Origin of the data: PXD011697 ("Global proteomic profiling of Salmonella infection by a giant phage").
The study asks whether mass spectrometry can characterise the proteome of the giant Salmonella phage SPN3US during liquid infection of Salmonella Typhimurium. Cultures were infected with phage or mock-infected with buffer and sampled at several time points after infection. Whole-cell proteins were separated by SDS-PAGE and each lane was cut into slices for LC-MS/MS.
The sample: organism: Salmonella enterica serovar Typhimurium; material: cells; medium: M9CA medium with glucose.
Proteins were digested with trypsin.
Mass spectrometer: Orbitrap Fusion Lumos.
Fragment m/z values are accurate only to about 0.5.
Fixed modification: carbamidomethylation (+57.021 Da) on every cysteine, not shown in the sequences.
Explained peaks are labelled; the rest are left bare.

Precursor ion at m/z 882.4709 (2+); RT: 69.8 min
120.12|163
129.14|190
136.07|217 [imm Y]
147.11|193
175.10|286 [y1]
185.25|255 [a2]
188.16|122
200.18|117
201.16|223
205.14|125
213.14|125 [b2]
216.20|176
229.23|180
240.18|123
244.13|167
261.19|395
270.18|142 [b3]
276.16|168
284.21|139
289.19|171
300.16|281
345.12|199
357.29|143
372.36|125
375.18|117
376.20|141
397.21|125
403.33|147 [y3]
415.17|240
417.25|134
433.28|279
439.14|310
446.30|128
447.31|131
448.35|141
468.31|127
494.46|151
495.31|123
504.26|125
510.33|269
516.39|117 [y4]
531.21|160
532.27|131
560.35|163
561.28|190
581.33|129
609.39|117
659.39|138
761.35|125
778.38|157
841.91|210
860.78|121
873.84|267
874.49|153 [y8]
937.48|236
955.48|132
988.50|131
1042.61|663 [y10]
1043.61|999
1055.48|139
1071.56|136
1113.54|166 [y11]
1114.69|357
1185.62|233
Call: IVGMYSAPAGSTILIDR, probability 50% or IVGM(+15.99)YAAPAGSTLLIDR, probability 40%
The evidence is split between these peptides.
Observed mass: 1762.927 Da